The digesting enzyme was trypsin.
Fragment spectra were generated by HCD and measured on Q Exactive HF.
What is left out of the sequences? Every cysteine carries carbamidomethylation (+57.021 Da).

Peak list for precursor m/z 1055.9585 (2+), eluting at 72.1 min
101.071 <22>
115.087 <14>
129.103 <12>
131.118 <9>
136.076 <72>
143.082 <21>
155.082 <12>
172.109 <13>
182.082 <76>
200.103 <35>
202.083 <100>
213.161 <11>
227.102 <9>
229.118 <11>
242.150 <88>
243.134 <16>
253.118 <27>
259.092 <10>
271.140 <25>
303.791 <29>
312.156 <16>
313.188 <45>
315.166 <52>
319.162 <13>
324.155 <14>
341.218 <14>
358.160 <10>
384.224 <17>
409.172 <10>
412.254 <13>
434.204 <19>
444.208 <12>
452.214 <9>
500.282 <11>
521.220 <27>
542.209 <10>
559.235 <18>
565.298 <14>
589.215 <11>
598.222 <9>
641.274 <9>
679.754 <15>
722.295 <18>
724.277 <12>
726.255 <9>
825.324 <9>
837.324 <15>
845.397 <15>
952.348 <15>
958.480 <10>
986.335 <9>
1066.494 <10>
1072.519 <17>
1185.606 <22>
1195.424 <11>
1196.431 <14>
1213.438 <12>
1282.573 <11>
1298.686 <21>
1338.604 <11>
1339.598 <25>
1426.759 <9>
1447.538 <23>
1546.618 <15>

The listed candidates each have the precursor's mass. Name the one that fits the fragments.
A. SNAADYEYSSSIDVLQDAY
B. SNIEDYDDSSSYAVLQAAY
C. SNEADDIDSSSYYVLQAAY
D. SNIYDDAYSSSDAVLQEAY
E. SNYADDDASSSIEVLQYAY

Option B, SNIEDYDDSSSYAVLQAAY. Counting the matched b and y ions gives 3 for A, 16 for B, 8 for C, 4 for D and 3 for E.

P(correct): 99%
Peak assignments:
ion	m/z
y1	182.082
y2	253.118
y3	324.155
y4	452.214
y5	565.298
y10	1072.519
b2	202.083
b3	315.166
b4	444.208
b5	559.235
b6	722.295
b7	837.324
b8	952.348
b11	1213.438
b13	1447.538
b14	1546.618
y4-H2O	434.204
b5-NH3	542.209
b11-H2O	1195.424
b11-NH3	1196.431
int AA-CO	115.087
int AA	143.082
int QA-CO	172.109
int QA	200.103
int VL	213.161
int LQ	242.150
int IE	243.134
int QAA	271.140
int LQA	313.188
int VLQ	341.218
int IED	358.160
int LQAA	384.224
int SSYA	409.172
int AVLQ	412.254
int IEDY	521.220
imm(Q)	101.071
imm(Y)	136.076